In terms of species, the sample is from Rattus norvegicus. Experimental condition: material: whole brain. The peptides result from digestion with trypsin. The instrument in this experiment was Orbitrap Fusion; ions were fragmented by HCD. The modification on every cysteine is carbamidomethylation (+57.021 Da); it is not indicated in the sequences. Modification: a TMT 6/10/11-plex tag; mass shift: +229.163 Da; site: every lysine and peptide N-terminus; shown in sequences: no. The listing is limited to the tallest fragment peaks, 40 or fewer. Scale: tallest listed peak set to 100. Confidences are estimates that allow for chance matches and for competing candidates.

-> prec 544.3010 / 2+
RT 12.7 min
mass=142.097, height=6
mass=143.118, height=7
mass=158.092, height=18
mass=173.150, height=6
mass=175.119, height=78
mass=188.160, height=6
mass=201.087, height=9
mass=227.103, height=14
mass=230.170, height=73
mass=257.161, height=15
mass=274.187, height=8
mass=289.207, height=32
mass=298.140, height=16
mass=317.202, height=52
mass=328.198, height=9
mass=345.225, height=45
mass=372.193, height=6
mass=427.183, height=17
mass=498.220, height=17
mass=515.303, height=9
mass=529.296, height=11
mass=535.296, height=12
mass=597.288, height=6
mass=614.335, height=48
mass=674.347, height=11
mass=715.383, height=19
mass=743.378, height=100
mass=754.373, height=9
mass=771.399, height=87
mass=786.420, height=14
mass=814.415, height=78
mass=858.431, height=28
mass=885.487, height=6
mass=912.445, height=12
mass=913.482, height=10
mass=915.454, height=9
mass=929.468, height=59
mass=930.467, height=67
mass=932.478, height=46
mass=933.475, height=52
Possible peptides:
* SPEAEAVR (0.99)
Monoisotopic mass: 1086.5872 Da
Share of listed intensity explained: 72%
Backbone bonds with an ion: 6 of 7
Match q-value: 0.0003
Precursor neutral mass: 1086.587 Da
Stretches of unproven order: E3-A4
Assignments:
mass=142.097, height=6 (?)
mass=143.118, height=7 (?)
mass=158.092, height=18 (y1-NH3)
mass=173.150, height=6 (?)
mass=175.119, height=78 (y1)
mass=188.160, height=6 (?)
mass=201.087, height=9 (internal EA)
mass=227.103, height=14 (internal PE)
mass=230.170, height=73 (whole tag)
mass=257.161, height=15 (y2-NH3)
mass=274.187, height=8 (y2)
mass=289.207, height=32 (a1)
mass=298.140, height=16 (internal PEA)
mass=317.202, height=52 (b1)
mass=328.198, height=9 (y3-NH3)
mass=345.225, height=45 (y3)
mass=372.193, height=6 (?)
mass=427.183, height=17 (internal PEAE)
mass=498.220, height=17 (internal PEAEA)
mass=515.303, height=9 (a3)
mass=529.296, height=11 (?)
mass=535.296, height=12 (prec-H2O 2+)
mass=597.288, height=6 (internal PEAEAV)
mass=614.335, height=48 (b4)
mass=674.347, height=11 (y6)
mass=715.383, height=19 (a5)
mass=743.378, height=100 (b5)
mass=754.373, height=9 (y7-NH3)
mass=771.399, height=87 (y7)
mass=786.420, height=14 (a6)
mass=814.415, height=78 (b6)
mass=858.431, height=28 (?)
mass=885.487, height=6 (a7)
mass=912.445, height=12 (?)
mass=913.482, height=10 (b7)
mass=915.454, height=9 (?)
mass=929.468, height=59 (?)
mass=930.467, height=67 (?)
mass=932.478, height=46 (?)
mass=933.475, height=52 (?)